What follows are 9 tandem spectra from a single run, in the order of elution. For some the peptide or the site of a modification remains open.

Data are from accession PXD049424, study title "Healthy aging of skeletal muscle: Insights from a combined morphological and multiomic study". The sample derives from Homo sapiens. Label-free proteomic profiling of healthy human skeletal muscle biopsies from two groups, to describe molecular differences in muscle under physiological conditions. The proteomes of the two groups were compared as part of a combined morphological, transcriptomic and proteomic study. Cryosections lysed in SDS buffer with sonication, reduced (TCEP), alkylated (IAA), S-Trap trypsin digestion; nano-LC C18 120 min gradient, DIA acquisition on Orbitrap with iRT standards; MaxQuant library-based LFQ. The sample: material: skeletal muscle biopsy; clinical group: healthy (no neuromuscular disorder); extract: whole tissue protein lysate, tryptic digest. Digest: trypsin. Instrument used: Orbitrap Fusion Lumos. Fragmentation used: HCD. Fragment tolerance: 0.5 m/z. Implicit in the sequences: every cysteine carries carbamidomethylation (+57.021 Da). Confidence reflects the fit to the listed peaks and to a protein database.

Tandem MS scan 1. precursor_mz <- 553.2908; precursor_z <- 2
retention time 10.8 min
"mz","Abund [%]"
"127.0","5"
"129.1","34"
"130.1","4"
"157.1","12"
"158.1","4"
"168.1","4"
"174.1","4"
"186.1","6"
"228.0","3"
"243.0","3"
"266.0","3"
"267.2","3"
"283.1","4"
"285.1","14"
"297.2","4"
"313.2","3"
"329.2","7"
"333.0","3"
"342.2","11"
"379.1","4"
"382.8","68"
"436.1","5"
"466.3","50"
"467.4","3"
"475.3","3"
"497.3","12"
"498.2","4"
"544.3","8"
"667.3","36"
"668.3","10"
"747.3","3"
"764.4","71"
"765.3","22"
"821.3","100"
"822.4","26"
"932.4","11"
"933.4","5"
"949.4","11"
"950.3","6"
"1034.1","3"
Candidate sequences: {"RQFPHGAHR": "25%", "GVQWM[Oxidation]ELVK": "20%"}
Annotation, assuming the first:
821.3,y7
466.3,b8++
129.1,a1
822.4,y7 isotope
285.1,b2
157.1,y1-H2O
932.4,y8-NH3
949.4,y8
544.3,precursor-H2O++
950.3,y8 isotope
933.4,y8-NH3 isotope
475.3,y8++

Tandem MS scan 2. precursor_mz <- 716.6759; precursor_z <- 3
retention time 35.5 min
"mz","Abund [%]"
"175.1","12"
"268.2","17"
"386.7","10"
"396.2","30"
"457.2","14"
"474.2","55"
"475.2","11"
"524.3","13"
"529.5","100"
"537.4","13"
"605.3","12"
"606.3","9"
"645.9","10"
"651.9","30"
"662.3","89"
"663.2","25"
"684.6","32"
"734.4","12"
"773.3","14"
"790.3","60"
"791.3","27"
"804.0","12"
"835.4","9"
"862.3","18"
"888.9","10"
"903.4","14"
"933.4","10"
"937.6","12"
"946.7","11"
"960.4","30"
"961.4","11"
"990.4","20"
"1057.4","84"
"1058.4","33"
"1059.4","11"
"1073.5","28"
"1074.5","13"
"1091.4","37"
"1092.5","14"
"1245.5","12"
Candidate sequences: unidentified

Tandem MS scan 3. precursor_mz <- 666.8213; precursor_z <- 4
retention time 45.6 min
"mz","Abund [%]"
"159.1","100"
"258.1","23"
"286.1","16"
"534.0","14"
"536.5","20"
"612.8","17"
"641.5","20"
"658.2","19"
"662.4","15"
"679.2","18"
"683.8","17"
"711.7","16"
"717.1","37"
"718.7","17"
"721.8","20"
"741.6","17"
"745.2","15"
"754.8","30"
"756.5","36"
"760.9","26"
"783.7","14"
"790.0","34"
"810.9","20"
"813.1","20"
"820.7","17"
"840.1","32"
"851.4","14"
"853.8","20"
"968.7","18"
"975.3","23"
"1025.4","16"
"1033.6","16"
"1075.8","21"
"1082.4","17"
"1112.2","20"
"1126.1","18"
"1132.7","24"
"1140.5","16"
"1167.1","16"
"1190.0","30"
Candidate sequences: no peptide assigned

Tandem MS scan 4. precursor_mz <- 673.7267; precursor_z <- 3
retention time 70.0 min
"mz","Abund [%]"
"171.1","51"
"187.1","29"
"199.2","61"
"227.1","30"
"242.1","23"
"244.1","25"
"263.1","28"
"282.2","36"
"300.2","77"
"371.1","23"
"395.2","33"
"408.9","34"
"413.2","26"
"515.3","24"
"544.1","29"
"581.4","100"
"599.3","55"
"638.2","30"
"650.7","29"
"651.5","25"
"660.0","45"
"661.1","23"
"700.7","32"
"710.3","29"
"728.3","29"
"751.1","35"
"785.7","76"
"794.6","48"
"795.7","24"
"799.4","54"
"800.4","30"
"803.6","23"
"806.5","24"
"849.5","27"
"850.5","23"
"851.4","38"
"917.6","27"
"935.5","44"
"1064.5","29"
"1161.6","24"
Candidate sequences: no reliable match

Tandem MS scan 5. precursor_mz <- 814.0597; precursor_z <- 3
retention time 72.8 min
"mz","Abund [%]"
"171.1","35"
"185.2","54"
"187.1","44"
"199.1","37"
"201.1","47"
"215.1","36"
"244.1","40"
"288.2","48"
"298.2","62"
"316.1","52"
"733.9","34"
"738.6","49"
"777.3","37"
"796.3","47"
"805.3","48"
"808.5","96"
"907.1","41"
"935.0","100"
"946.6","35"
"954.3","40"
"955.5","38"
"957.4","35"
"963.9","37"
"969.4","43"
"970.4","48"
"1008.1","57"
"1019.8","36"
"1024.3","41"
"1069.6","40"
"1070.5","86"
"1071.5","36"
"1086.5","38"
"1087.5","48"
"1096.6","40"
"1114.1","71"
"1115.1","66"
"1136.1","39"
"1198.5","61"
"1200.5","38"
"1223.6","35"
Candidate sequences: none found

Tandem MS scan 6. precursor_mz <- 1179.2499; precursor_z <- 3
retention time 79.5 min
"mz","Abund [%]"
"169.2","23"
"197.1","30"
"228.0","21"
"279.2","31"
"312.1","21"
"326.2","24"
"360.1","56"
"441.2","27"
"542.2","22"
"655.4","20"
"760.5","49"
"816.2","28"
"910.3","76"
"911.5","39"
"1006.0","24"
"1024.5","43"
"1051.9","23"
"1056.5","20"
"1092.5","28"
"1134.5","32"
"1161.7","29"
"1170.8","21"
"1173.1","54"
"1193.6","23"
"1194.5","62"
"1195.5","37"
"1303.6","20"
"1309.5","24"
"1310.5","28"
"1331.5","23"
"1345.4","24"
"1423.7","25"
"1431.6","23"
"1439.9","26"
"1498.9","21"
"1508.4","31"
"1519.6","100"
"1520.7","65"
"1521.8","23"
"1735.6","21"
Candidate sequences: none found

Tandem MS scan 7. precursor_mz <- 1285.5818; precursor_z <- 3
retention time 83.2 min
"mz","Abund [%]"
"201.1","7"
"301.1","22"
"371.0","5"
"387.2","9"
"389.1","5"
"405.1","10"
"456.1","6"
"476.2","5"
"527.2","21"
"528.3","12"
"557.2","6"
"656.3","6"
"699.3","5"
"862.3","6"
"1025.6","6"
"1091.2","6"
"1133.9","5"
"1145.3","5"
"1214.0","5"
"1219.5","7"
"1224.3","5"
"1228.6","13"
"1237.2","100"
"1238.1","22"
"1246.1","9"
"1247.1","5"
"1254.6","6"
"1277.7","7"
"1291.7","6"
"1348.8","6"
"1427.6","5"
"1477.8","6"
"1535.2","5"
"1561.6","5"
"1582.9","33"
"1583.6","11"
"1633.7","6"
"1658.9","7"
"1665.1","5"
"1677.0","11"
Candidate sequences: no peptide assigned

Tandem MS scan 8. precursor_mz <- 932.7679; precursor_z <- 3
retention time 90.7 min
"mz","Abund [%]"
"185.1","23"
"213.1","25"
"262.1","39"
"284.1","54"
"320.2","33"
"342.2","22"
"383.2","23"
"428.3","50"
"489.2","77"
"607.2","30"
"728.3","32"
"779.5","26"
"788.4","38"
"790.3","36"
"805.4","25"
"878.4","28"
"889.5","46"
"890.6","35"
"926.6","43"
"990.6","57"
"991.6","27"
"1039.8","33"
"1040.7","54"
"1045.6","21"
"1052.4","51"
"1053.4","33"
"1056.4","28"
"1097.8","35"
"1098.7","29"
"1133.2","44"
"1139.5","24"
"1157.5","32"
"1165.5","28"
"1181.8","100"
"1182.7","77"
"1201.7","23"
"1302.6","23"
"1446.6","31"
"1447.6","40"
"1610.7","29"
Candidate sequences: none found

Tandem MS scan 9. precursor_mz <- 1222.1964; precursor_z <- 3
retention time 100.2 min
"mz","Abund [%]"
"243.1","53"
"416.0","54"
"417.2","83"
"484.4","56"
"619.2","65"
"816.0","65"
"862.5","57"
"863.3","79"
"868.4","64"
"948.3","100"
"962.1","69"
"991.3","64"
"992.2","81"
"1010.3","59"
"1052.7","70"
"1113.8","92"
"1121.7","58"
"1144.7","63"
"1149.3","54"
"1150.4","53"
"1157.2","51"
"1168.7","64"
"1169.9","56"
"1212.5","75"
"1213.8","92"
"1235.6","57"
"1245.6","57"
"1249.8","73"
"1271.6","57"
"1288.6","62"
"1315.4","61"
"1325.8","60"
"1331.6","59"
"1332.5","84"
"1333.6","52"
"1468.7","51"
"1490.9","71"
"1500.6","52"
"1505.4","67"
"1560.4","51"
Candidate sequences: unknown